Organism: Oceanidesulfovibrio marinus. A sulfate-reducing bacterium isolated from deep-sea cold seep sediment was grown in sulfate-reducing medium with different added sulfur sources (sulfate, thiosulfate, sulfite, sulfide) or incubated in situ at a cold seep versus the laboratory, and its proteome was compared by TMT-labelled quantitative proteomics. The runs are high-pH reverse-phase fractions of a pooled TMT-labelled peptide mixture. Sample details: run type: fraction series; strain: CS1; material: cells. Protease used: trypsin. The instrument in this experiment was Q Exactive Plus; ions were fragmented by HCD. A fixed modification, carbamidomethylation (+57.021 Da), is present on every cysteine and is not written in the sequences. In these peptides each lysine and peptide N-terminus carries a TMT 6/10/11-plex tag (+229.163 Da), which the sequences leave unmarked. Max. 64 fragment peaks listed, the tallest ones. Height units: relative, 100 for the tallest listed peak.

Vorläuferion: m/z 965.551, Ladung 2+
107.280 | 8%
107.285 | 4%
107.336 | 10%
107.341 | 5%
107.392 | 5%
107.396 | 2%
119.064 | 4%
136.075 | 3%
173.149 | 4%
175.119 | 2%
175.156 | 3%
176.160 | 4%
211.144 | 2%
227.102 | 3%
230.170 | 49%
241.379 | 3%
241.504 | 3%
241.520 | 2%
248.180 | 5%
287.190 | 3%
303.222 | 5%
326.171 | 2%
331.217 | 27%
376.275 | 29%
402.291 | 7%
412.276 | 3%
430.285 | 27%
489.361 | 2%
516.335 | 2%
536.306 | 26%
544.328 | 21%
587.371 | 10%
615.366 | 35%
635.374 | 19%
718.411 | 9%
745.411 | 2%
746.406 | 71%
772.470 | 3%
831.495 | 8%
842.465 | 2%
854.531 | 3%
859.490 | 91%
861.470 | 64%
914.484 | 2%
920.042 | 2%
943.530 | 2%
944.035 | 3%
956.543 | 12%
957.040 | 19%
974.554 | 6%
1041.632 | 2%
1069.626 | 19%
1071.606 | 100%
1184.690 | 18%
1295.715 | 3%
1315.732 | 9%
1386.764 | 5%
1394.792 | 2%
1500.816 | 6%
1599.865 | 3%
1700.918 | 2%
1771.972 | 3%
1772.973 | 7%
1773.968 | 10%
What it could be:
1. TVNAMLPLPEVCK - almost certain, 99%
Calculated mass: 1929.0833 Da; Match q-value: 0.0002; Protein: Thymidylate kinase (tmk, A0ABX6NF78); Species: Oceanidesulfovibrio marinus; Neutral mass: 1929.087 Da
Annotation: {"int LP": 211.144, "int PE": 227.102, "whole tag": 230.170, "a1": 303.222, "int PEV": 326.171, "b1": 331.217, "y1": 376.275, "a2": 402.291, "b2-H2O": 412.276, "b2": 430.285, "a3": 516.335, "y2": 536.306, "b3": 544.328, "a4": 587.371, "b4": 615.366, "y3": 635.374, "a5": 718.411, "b5": 746.406, "a6": 831.495, "b6-NH3": 842.465, "b6": 859.490, "y5": 861.470, "b7": 956.543, "parent-NH3²⁺": 957.040, "y6": 974.554, "a8": 1041.632, "b8": 1069.626, "y7": 1071.606, "y8": 1184.690, "b10": 1295.715, "y9": 1315.732, "y10": 1386.764, "b11": 1394.792, "y11": 1500.816, "y12": 1599.865}